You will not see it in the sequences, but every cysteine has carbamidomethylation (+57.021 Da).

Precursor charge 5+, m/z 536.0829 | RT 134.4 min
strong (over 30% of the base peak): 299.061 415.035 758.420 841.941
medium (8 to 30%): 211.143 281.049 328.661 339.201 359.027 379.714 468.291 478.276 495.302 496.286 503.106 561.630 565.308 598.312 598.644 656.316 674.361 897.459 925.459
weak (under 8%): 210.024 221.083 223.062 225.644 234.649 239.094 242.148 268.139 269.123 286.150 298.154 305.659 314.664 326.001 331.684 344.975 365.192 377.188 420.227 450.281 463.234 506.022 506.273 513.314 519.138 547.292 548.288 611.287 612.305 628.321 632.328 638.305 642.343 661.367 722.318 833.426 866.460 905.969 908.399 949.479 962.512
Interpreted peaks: 420.23 y3 +CLK, 548.29 y4 +Q, 661.37 y5 +L, 758.42 y6 +P, 379.71 y6^2, 841.94 y13^2, 561.63 y13^3, 905.97 y14^2 +Q, 962.51 y15^2 +L, 674.36 y16^3 +P, 286.15 b2 +ER, 496.29 b4 +PL, 656.32 b5 +C, 328.66 b5^2, 377.19 b6^2 +P, 866.46 b7 +L, 833.43 y13-NH3^2, 897.46 y14-NH3^2, 268.14 b2-H2O, 269.12 b2-NH3, 365.19 b3-H2O, 478.28 b4-H2O, 638.31 b5-H2O, 468.29 a4, 628.32 a5, 339.20 int. PLQ, 611.29 int. PQNRD
Sequences that fit: {"ERPLCPLQPQNRDWKPLQCLK": 0.99}
Mods: only the fixed ones; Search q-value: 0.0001; Residues the ladder does not order: E1-R2, P3-L4, P9-K15, C19-K21

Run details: The study's record names Homo sapiens and Mus musculus. Peptides were generated by digestion with trypsin. Acquisition was done on Q Exactive.